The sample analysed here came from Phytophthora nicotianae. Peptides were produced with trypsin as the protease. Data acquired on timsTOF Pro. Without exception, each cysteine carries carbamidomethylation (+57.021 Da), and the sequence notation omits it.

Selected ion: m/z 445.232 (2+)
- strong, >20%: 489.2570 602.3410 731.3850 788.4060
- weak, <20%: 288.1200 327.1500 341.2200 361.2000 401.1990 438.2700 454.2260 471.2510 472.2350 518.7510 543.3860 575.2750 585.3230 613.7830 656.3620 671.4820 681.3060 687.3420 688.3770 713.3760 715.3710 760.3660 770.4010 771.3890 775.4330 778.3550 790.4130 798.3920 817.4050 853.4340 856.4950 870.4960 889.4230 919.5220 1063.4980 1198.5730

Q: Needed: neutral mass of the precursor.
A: 888.449 Da, i.e. (m/z − 1.00728) × 2.

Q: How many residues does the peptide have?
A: 7 residues in total.

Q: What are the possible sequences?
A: TGEIQWR - 99%

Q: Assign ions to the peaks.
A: 288.1200 -> b3, 361.2000 -> y2, 401.1990 -> b4, 472.2350 -> y3-NH3, 489.2570 -> y3, 602.3410 -> y4, 713.3760 -> y5-H2O, 731.3850 -> y5, 770.4010 -> y6-H2O, 788.4060 -> y6

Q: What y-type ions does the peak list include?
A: y2, y3, y4, y5 and y6.

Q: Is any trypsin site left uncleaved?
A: None.

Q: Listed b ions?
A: b3 and b4.